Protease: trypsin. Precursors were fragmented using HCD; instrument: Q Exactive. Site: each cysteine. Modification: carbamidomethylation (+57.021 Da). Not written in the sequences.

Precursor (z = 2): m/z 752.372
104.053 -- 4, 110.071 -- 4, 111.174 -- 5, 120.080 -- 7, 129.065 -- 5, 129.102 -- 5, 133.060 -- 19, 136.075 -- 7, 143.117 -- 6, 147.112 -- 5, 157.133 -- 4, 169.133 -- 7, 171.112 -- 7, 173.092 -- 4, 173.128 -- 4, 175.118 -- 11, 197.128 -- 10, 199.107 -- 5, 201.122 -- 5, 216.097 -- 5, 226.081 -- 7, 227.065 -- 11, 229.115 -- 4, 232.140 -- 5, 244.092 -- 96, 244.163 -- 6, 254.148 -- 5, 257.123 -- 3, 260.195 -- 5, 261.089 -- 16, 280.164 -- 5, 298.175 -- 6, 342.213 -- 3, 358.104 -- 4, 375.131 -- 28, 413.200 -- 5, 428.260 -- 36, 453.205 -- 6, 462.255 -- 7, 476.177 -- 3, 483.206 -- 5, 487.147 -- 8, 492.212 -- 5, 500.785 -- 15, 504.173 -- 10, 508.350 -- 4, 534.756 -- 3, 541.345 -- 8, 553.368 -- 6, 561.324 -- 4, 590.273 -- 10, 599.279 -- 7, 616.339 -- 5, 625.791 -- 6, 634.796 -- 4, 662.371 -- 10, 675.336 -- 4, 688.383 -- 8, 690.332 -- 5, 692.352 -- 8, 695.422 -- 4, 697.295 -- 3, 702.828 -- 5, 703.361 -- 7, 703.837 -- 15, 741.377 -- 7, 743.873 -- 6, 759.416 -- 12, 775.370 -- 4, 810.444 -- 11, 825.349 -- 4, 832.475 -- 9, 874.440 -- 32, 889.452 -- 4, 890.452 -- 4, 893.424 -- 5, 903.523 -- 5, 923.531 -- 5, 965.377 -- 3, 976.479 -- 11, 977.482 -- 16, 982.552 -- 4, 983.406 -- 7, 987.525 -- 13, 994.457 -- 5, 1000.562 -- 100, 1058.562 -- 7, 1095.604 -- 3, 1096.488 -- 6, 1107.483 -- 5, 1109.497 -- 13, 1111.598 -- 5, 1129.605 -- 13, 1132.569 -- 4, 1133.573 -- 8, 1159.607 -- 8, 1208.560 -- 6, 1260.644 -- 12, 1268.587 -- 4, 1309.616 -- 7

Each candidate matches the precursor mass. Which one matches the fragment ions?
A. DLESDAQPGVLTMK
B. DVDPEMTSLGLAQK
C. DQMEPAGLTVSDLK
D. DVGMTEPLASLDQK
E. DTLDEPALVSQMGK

Which one? C, DQMEPAGLTVSDLK. b and y ions that find a matching peak: 2 for A, 1 for B, 13 for C, 1 for D and 1 for E.

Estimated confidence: very high
Marked peaks:
147.112: y1+
260.195: y2+
462.255: y4+
561.324: y5+
662.371: y6+
832.475: y8+
1000.562: y10+
500.785: y10++
1129.605: y11+
1260.644: y12+
244.092: b2+
375.131: b3+
504.173: b4+
129.102: y1-H2O+
982.552: y10-H2O+
1111.598: y11-H2O+
226.081: b2-H2O+
227.065: b2-NH3+
358.104: b3-NH3+
487.147: b4-NH3+
216.097: a2+
476.177: a4+
104.053: imm M